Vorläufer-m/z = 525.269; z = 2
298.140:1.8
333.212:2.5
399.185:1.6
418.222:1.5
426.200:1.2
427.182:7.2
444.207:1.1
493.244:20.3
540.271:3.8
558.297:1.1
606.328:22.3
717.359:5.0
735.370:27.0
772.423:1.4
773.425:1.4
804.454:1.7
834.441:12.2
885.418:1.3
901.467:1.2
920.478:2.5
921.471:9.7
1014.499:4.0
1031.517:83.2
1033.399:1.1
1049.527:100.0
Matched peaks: 333.21 (y2+ +K(+58.01)K) | 493.24 (y3+ +C(+57.02)) | 606.33 (y4+ +L) | 735.37 (y5+ +E) | 834.44 (y6+ +V) | 921.47 (y7+ +S) | 444.21 (b4+) | 717.36 (y5-H2O+) | 298.14 (b3-NH3+) | 426.20 (b4-H2O+) | 427.18 (b4-NH3+) | 540.27 (b5-NH3+) | 885.42 (b7-H2O+) | 1049.53 (prec+)
ID: QSVELC(+57.02)K(+58.01)K
Probability correct: 0.70
Observed mass: 1048.523 Da

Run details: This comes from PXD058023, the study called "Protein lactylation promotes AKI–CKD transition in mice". The sample comes from Mus musculus. Recorded for this sample: material: kidney. Protein digestion was performed with trypsin. The mass spectrometer was timsTOF Pro. Fragment peaks have been charge-reduced to 1+ wherever their charge could be determined.